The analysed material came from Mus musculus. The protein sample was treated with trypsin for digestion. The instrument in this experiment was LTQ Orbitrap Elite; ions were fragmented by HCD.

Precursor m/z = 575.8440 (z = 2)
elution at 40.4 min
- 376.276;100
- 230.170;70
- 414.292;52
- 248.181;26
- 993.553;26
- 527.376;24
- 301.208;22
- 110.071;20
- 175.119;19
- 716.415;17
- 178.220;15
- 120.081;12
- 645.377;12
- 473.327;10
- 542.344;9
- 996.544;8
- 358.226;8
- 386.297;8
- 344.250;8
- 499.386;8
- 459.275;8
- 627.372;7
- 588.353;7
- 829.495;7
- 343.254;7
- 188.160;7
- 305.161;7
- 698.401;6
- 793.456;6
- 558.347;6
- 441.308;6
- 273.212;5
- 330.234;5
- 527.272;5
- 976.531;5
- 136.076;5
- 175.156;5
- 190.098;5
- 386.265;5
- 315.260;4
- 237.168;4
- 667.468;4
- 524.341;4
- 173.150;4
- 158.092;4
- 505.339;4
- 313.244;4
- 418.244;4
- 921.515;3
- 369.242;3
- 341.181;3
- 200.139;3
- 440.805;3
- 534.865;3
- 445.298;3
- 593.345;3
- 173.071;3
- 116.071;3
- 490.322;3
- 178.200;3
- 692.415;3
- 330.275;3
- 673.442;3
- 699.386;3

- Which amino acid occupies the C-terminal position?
  Arginine, symbol R.

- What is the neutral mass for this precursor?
  1149.673 Da. Working: subtract the proton mass 1.00728 from the m/z, then multiply by 2.

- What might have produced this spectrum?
  #1 [TMT6plex]-QTVSALFR (prob. 99%)

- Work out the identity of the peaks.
  120.081: Imm-F | 158.092: y1-NH3 | 175.119: y1 | 230.170: tag ion | 305.161: y2-NH3 | 330.234: a1 | 358.226: b1 | 418.244: y3-NH3 | 459.275: b2 | 558.347: b3 | 593.345: y5 | 627.372: b4-H2O | 645.377: b4 | 692.415: y6 | 698.401: b5-H2O | 699.386: b5-NH3 | 716.415: b5 | 793.456: y7 | 829.495: b6

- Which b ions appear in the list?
  b1, b2, b3, b4, b5 and b6.